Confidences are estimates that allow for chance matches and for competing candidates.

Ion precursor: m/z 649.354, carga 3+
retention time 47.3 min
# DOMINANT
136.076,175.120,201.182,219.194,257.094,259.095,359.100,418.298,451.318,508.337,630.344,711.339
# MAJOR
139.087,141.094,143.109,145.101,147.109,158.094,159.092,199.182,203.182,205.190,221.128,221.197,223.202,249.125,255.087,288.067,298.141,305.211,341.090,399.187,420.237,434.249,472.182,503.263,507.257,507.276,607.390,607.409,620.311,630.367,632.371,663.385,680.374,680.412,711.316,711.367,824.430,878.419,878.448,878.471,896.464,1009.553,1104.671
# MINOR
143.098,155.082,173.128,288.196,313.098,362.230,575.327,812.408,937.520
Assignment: (+304.21)-LFDESILIGSGYTAR
Certainty: 0.90
Next best: none found
Mods: an iTRAQ 8-plex tag on the N-terminus; Formula: C81[13C]7H140N21[15N]O27; Theoretical neutral mass: 1945.0463 Da; Explained intensity: 22%; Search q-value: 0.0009; Organism: Felis catus; Order not shown by the fragments: F2-S5, G9-A14
Annotation: 136.076 Imm-Y, 158.094 y1-NH3, 175.120 y1, 305.211 cleaved tag, 418.298 b1, 711.339 y7, 824.430 y8, 878.448 b5-H2O, 896.464 b5, 937.520 y9, 1009.553 b6

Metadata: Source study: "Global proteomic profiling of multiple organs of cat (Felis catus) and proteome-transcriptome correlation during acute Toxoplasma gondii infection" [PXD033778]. organism=Felis catus. Experimental condition: time: 7 days post-infection. Protein cleavage by trypsin. The instrument was TripleTOF 5600.